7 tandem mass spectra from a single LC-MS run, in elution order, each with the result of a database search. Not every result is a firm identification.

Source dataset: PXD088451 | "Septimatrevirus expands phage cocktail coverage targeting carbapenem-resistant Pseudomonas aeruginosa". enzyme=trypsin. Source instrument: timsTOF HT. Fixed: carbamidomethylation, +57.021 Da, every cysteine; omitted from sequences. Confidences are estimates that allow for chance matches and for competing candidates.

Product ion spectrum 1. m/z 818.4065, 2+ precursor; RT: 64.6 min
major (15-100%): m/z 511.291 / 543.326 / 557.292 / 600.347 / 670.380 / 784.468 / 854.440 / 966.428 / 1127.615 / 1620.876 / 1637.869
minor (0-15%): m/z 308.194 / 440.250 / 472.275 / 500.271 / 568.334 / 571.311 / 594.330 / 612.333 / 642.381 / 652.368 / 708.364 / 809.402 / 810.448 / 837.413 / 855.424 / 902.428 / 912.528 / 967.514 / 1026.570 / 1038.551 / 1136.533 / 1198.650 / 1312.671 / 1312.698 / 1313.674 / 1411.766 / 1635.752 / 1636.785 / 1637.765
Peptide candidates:
  VATDLGIPADLM(ox)M(ox)EK (tentative, 60%)
Peaks accounted for: a5 472.28 | b5 500.27 | b6 557.29 | a7 642.38 | b7-H2O 652.37 | b7 670.38 | precursor-H2O²⁺ 809.40 | y8-CH4SO 902.43 | y8 966.43 | y10 1136.53

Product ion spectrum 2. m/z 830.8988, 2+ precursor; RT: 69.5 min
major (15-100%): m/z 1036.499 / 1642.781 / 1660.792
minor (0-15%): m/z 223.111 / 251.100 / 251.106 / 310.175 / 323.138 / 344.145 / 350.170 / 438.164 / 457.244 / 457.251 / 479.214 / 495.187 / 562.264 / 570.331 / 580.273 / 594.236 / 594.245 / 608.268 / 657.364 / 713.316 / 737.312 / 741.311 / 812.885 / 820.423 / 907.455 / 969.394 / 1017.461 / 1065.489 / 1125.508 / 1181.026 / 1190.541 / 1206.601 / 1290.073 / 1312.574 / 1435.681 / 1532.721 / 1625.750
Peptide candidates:
  QPNDGIESYSLFYK (confident, 99%)
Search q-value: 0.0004
Residues whose order the peaks leave open: N3-D4, G5-I6, Y13-K14
Peaks accounted for: y2 310.18 | b3-NH3 323.14 | b4-NH3 438.16 | y3 457.24 | b5-NH3 495.19 | y4 570.33 | b6-NH3 608.27 | y5 657.36 | b7-NH3 737.31 | y6 820.42 | y7 907.46 | y8 1036.50 | y10 1206.60 | y12 1435.68 | y13 1532.72 | precursor 1660.79

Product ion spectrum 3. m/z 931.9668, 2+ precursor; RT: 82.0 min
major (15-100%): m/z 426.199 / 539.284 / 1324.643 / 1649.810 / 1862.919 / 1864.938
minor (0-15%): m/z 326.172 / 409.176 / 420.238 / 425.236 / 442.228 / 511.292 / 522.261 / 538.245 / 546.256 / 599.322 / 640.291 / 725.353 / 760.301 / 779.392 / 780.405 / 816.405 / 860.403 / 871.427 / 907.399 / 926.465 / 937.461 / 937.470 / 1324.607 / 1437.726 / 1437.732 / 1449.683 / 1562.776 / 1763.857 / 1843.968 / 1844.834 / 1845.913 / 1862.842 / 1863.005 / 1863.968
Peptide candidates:
  VNPDIPDSVFPFDSVSK (fairly confident, 90%)
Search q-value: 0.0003
Residues whose order the peaks leave open: P3-D4, P6-V9, P11-K17
Peaks accounted for: internal PDI 326.17 | b4-NH3 409.18 | b4 426.20 | a5 511.29 | b5-NH3 522.26 | b5 539.28 | internal PDSVF 546.26 | y7 779.39 | y15-H2O²⁺ 816.41 | y8 926.47 | b9 937.46 | y12 1324.64 | y13 1437.73 | y15 1649.81 | y16 1763.86 | precursor 1862.92

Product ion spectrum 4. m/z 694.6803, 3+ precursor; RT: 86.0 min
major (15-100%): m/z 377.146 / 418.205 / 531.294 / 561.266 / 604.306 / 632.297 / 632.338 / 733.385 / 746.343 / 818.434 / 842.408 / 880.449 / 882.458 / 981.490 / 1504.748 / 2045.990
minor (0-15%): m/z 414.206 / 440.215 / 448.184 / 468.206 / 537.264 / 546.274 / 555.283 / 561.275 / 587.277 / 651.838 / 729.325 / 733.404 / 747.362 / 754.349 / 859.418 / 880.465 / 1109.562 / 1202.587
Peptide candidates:
  FNDALANLNQTFTTLENR (confident, 99%)
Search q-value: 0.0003
Residues whose order the peaks leave open: F1-D3, E16-R18
Peaks accounted for: b3 377.15 | y3 418.21 | b4 448.18 | y4 531.29 | y9-H2O²⁺ 546.27 | y9²⁺ 555.28 | b5 561.27 | a6 604.31 | b6 632.30 | y5 632.34 | b7-NH3 729.33 | y6 733.39 | b7 746.34 | b8-NH3 842.41 | b8 859.42 | y7 880.45 | y8 981.49 | y9 1109.56 | b11 1202.59 | y13-NH3 1504.75

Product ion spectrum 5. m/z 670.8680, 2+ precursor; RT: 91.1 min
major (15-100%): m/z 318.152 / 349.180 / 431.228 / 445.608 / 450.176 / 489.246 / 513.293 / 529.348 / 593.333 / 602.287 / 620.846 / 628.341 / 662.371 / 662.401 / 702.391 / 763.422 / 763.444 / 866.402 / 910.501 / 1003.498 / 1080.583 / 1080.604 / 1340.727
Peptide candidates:
  M(ox)LGIFTSLLSSR (confident, 99%)
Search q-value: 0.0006
Residues whose order the peaks leave open: M1-L2, S7-L9, S10-R12
Peaks accounted for: b3 318.15 | y3 349.18 | b4 431.23 | y6 662.37 | y7 763.42 | y8 910.50 | y10 1080.60

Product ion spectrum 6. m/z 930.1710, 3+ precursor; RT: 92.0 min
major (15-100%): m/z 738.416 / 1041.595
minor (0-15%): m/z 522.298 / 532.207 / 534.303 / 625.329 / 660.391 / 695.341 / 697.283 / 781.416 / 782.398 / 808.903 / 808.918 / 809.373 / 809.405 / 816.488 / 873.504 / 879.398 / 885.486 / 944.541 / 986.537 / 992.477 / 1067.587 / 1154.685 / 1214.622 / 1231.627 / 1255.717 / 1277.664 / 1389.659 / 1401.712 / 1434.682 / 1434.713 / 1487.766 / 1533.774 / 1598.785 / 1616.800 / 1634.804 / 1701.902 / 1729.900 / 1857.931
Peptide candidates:
  VQTPAGAIFTVM(ox)SDVTIPAGGVATIDIK (fairly confident, 90%)
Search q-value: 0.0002
Residues whose order the peaks leave open: V1-A7, V11-D14, G21-V22, A23-K28
Peaks accounted for: b7 625.33 | y6 660.39 | b8 738.42 | y8 816.49 | y9 873.50 | b9 885.49 | y10 944.54 | b10 986.54 | y11 1041.60 | b11-H2O 1067.59 | y12 1154.69 | b12-H2O 1214.62 | y13 1255.72 | b14 1434.68 | b15 1533.77 | b16-H2O 1616.80 | b16 1634.80 | b17-H2O 1729.90

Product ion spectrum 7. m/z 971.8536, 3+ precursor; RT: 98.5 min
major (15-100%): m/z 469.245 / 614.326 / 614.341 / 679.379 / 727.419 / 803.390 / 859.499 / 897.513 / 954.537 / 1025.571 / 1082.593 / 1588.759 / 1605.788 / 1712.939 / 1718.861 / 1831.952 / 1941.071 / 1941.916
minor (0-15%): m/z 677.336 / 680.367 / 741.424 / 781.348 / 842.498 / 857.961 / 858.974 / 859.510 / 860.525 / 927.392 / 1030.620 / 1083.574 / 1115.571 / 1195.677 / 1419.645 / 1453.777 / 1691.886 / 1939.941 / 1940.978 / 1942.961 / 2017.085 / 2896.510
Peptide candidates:
  NPSAVPIPAANNMEQAILGAGGILPVGDAR (fairly confident, 90%)
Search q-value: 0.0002
Residues whose order the peaks leave open: N1-V5, P6-I7, P8-A16, G22-I23, P25-R30
Peaks accounted for: b5 469.25 | y6 614.33 | b7 679.38 | y7 727.42 | y9 897.51 | y10 954.54 | y11 1025.57 | y12 1082.59 | y13 1195.68 | b16-NH3 1588.76 | b16 1605.79 | b17 1718.86 | b18 1831.95 | b20-NH3 1942.96